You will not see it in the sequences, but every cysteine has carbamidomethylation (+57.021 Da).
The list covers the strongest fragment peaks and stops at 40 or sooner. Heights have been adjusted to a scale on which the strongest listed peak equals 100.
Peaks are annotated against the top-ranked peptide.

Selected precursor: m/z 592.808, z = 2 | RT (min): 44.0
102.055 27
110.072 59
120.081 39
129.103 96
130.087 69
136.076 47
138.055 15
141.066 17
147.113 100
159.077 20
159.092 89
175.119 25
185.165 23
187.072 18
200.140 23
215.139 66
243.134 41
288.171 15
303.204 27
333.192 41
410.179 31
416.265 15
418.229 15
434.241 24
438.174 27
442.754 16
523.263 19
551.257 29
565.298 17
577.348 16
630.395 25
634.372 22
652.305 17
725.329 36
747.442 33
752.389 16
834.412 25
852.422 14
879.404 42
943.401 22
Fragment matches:
147.113 y1 +K
333.192 y2 +W
434.241 y3 +T
747.442 y6 +LTV
442.754 y7²⁺ +H
187.072 b2 +GE
438.174 b4 +NH
551.257 b5 +L
652.305 b6 +T
852.422 b8 +VT
129.103 y1-H2O
130.087 y1-NH3
834.412 b8-H2O
159.077 a2
410.179 a4
523.263 a5
215.139 int. LT
102.055 imm. E
110.072 imm. H
159.092 imm. W
Likeliest peptide: GENHLTVTWK, probability 99%
Calculated mass: 1183.5986 Da; Bonds covered: 8 of 9; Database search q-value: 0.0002; Protein match: Transcription elongation factor SPT6 (SUPT6H, Q7KZ85); Position in protein: 1363-1372
Further peaks fit a co-eluting peptide: LEAM(+15.99)CFDGVK, charge 2, m/z 593.27; its peaks: b2 243.134, y3 303.204, y4 418.229, y5 565.298, y6 725.329, y8 943.401

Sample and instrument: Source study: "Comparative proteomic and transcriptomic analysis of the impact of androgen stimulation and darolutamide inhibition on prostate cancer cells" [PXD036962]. Derived from Homo sapiens. Recorded for this sample: strain: VCaP; material: prostate cancer cell line. Protein digestion was performed with trypsin. Tandem mass spectra were obtained on Q Exactive Plus by means of HCD fragmentation.